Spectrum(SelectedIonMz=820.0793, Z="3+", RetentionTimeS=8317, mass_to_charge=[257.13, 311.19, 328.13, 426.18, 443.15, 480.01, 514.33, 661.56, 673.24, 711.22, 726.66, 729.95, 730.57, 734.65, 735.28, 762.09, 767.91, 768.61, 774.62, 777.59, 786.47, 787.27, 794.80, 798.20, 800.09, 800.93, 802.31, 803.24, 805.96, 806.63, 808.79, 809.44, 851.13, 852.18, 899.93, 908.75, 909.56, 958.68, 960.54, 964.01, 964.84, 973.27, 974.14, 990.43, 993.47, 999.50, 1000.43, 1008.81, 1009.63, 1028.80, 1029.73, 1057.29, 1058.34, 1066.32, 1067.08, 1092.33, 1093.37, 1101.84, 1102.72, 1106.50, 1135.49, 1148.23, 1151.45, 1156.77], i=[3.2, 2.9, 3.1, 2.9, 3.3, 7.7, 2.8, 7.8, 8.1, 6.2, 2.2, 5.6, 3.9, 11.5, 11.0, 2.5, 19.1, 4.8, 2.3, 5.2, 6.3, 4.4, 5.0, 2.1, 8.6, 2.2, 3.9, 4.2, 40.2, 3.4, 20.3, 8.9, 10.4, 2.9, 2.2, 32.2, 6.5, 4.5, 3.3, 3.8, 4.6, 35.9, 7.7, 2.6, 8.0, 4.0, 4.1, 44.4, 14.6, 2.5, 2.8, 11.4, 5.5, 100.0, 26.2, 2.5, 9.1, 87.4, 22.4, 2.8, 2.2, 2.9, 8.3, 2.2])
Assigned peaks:
- y7, 774.62
- y9, 958.68
- y13(2+), 729.95
- y15(2+), 851.13
- y16(2+), 908.75
- y17(2+), 973.27
- y18(2+), 1008.81
- y19(2+), 1066.32
- y20(2+), 1101.84
- y21(2+), 1151.45
- y21(3+), 767.91
- b2, 257.13
- b3, 328.13
- b4, 443.15
- b5, 514.33
- b9, 1000.43
- b21(2+), 1156.77
- y19-18(2+), 1057.29
- b3-17, 311.19
- b4-17, 426.18
Top hit: [Carbamyl]-NVADAEDELHTFDALLVRSATK
How sure: favoured, 75%
Alternatives: none in contention

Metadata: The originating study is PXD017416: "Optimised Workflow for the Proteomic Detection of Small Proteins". The biological source of the sample is Bacillus subtilis subsp. subtilis str. 168. Sample conditions: strain: 168 trp+; material: cells; extract: Lys-C digest; method: LTQ Orbitrap Elite, CID. Fragmentation | CID. Expect fragment mass errors of up to 0.5 m/z.